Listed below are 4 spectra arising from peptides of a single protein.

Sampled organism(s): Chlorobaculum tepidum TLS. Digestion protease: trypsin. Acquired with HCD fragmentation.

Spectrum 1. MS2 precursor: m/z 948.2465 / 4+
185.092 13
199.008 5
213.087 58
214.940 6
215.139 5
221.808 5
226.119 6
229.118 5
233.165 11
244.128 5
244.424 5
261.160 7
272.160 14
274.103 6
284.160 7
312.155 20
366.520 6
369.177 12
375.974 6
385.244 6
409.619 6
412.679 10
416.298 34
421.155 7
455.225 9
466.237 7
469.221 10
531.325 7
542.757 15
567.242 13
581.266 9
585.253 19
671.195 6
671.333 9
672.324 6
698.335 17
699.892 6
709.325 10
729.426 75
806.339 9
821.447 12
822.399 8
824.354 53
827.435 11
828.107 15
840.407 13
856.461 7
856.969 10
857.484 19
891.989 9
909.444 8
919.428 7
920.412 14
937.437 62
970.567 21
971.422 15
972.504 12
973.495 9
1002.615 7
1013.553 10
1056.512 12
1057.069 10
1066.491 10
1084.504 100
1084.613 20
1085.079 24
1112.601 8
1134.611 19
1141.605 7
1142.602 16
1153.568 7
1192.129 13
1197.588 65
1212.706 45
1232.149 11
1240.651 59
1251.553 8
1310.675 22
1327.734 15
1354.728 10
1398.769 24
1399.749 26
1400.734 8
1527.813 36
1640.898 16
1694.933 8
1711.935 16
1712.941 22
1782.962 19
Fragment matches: [(185.092, "int. PD-CO"), (213.087, "int. PD"), (226.119, "int. QP"), (229.118, "int. DL"), (233.165, "int. LF-CO"), (244.128, "int. DK"), (261.160, "int. LF"), (274.103, "int. GSE"), (312.155, "int. PDV"), (369.177, "int. PDVG"), (412.679, "b7^2"), (416.298, "y3"), (466.237, "b4"), (469.221, "b8^2"), (531.325, "y4"), (542.757, "b9^2"), (581.266, "b5"), (585.253, "int. PDVGSE"), (699.892, "y12^2"), (709.325, "b6"), (729.426, "y6"), (806.339, "b7-H2O"), (824.354, "b7"), (827.435, "y23^3"), (857.484, "y7"), (891.989, "y16^2"), (909.444, "a8"), (919.428, "b8-H2O"), (920.412, "b8-NH3"), (937.437, "b8"), (970.567, "y8"), (1056.512, "a9"), (1066.491, "b9-H2O"), (1084.504, "b9"), (1084.613, "y9"), (1085.079, "y20^2"), (1134.611, "y21^2"), (1192.129, "y22^2"), (1197.588, "b10"), (1212.706, "y10"), (1232.149, "y23-NH3^2"), (1240.651, "y23^2"), (1310.675, "b11"), (1327.734, "y11"), (1398.769, "y12"), (1527.813, "y13"), (1640.898, "y14"), (1711.935, "y15"), (1712.941, "y15+i"), (1782.962, "y16")]
Candidates, best first:
  LSHQDQDLFLLPDVGSEIAAIEADKNLQPTDKIR 99%

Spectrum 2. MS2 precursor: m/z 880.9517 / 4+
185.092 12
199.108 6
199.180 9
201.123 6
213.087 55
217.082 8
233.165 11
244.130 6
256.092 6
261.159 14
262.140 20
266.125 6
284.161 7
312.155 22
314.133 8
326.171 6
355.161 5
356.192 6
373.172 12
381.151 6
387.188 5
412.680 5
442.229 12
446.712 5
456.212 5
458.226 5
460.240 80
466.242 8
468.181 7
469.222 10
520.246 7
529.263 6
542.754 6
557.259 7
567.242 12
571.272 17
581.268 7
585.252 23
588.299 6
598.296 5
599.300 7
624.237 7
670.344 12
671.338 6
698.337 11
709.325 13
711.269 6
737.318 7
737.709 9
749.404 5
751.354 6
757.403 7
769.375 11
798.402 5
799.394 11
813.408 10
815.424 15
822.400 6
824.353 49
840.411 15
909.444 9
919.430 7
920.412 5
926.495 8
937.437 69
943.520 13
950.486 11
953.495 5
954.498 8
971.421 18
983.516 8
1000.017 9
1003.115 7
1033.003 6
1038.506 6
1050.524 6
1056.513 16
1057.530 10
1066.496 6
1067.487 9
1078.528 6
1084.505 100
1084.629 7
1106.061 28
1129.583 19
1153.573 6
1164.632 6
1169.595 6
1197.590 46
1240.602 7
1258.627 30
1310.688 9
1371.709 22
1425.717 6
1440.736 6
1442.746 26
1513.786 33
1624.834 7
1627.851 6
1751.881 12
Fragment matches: [(185.092, "int. PD-CO"), (199.108, "int. PT"), (201.123, "b2"), (213.087, "int. PD"), (217.082, "int. SE"), (233.165, "int. LF-CO"), (244.130, "y2-H2O"), (261.159, "int. LF"), (262.140, "y2"), (266.125, "int. HQ"), (312.155, "int. PDV"), (314.133, "int. PTD"), (326.171, "int. LPD"), (356.192, "int. NLQ"), (373.172, "int. VGSE"), (381.151, "int. HQD"), (387.188, "int. GSEI"), (412.680, "b7^2"), (442.229, "y4-H2O"), (456.212, "int. PDVGS"), (460.240, "y4"), (466.242, "b4"), (468.181, "int. SHQD"), (469.222, "b8^2"), (542.754, "b9^2"), (571.272, "y5-NH3"), (581.268, "b5"), (585.252, "int. PDVGSE"), (588.299, "y5"), (599.300, "b10^2"), (709.325, "b6"), (737.709, "y21^3"), (757.403, "y14^2"), (798.402, "y7-NH3"), (815.424, "y7"), (824.353, "b7"), (909.444, "a8"), (919.430, "b8-H2O"), (920.412, "b8-NH3"), (926.495, "y8-NH3"), (937.437, "b8"), (943.520, "y8"), (950.486, "y18^2"), (1000.017, "y19^2"), (1056.513, "a9"), (1057.530, "y20^2"), (1066.496, "b9-H2O"), (1067.487, "b9-NH3"), (1084.505, "b9"), (1106.061, "y21^2"), (1129.583, "y10"), (1169.595, "a10"), (1197.590, "b10"), (1258.627, "y11"), (1371.709, "y12"), (1425.717, "y13-NH3"), (1442.746, "y13"), (1513.786, "y14")]
Candidates, best first:
  LSHQDQDLFLLPDVGSEIAAIEADKNLQPTDK 99%

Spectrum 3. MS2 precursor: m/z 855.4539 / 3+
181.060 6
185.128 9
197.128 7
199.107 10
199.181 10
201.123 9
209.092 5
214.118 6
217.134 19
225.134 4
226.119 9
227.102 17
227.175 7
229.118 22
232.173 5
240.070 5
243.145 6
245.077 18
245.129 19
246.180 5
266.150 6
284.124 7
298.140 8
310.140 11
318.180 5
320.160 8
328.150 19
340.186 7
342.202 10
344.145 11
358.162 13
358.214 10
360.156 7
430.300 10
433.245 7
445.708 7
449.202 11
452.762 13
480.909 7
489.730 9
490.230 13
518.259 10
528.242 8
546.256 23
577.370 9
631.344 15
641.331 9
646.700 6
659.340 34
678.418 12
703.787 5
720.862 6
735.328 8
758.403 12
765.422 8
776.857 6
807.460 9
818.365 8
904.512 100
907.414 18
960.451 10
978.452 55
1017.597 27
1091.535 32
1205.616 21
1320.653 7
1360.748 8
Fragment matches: [(185.128, "int. AI"), (199.107, "int. PE-CO"), (199.181, "int. IL-CO"), (201.123, "int. LD-CO"), (209.092, "int. PE-H2O"), (225.134, "b2-H2O"), (226.119, "b2-NH3"), (227.102, "int. PE"), (227.175, "int. IL"), (229.118, "int. LD"), (243.145, "b2"), (245.077, "int. DE"), (246.180, "y2"), (310.140, "int. PET-H2O"), (320.160, "int. TFA"), (328.150, "int. PET"), (340.186, "int. LPE"), (342.202, "int. ILD"), (344.145, "int. DEV"), (358.162, "int. LDE"), (430.300, "y4"), (433.245, "int. TFAL"), (449.202, "int. ETFA"), (452.762, "y8^2"), (489.730, "b9^2"), (546.256, "int. PETFA"), (577.370, "y5"), (659.340, "int. PETFAL"), (678.418, "y6"), (735.328, "b6"), (807.460, "y7"), (818.365, "b7-H2O"), (904.512, "y8"), (907.414, "b8"), (978.452, "b9"), (1017.597, "y9"), (1091.535, "b10")]
Candidates, best first:
  NKYEEATAAILDEVLPETFALVK 99%

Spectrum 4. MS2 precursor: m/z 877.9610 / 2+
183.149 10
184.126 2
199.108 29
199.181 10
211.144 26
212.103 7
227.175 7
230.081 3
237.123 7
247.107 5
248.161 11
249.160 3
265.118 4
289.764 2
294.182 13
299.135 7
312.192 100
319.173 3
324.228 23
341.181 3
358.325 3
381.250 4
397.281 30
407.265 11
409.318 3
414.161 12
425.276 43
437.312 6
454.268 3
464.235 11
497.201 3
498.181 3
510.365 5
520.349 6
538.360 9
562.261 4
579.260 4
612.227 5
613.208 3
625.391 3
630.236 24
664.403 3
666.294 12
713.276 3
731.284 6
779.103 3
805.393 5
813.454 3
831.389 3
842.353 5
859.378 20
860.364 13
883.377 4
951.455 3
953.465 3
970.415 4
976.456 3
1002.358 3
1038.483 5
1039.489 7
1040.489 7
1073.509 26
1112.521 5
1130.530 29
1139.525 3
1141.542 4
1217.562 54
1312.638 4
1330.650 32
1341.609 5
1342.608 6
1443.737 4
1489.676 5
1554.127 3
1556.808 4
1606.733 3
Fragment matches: [(183.149, "int. PL-CO"), (199.108, "b2"), (199.181, "int. LI-CO"), (211.144, "int. PL"), (212.103, "int. PN"), (227.175, "int. LI"), (248.161, "y2"), (294.182, "b3-H2O"), (299.135, "int. PNS"), (312.192, "b3"), (324.228, "int. PLI"), (341.181, "int. SGPV"), (397.281, "a4"), (407.265, "b4-H2O"), (414.161, "int. PNSD"), (425.276, "b4"), (437.312, "int. PLII"), (464.235, "y4"), (510.365, "a5"), (520.349, "b5-H2O"), (538.360, "b5"), (579.260, "y5"), (625.391, "b6"), (630.236, "int. PNSDTD"), (664.403, "b7-H2O"), (666.294, "y6"), (859.378, "y8-H2O"), (860.364, "y8-NH3"), (976.456, "y9"), (1073.509, "y10"), (1112.521, "y11-H2O"), (1130.530, "y11"), (1217.562, "y12"), (1312.638, "y13-H2O"), (1330.650, "y13"), (1443.737, "y14"), (1556.808, "y15")]
Candidates, best first:
  TPLIISGPVPNSDTDTK 99%
Looks chimeric with: YTFSNTSFELENSGR/2 at m/z 876.40, with b2 265.118, y3 319.173, y5 562.261, y8 951.455, y9 1038.483

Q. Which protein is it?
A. Protein translocase subunit SecA (secA, Q8KD18).

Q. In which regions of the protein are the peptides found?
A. NKYEEATAAILDEVLPETFALVK (93-115), TPLIISGPVPNSDTDTK (277-293), LSHQDQDLFLLPDVGSEIAAIEADKNLQPTDK (408-439), LSHQDQDLFLLPDVGSEIAAIEADKNLQPTDKIR (408-441).

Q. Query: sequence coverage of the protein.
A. The sequence coverage is 74 of 1031 residues, equal to 7%.